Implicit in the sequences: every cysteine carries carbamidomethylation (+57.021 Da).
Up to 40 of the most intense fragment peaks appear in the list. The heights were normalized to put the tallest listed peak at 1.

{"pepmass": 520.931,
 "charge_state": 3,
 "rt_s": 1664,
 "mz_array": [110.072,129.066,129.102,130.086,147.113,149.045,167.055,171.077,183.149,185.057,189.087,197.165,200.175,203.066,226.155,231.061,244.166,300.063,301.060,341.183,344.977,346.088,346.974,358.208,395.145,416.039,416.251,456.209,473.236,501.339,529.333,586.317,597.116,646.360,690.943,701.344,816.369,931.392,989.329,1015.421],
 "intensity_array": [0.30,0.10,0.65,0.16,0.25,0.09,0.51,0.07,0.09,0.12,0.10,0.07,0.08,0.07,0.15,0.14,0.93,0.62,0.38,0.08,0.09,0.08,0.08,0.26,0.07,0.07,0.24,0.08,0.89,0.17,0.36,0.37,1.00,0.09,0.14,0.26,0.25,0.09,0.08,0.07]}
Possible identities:
- KVSTITDDDIDNPK | 0.99
Modifications: none
Formula: C65H109N17O27
Calculated monoisotopic mass: 1559.7679 Da
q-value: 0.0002
Protein match: Filament protein A (cfpA, S6A2D1)
Observed mass: 1559.771 Da
Stretches of unproven order: K1-T4
What each peak is:
y1: 147.11
y2: 244.17
y3: 358.21
y4: 473.24
y5: 586.32
y6: 701.34
y7: 816.37
y8: 931.39
b4: 416.25
b5: 529.33
y1-18: 129.10
y1-17: 130.09
y2-18: 226.16
y3-17: 341.18
y4-17: 456.21
y9-17: 1015.42
a2: 200.18
a5: 501.34
int(ST-18): 171.08
int(ST): 189.09
int(DD-28): 203.07
int(DD): 231.06
int(DDD): 346.09

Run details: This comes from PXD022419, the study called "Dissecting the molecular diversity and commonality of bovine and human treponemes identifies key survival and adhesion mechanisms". The sample: organism: Treponema pedis; material: cell pellet. Proteins were proteolysed with trypsin. Recorded on Q Exactive.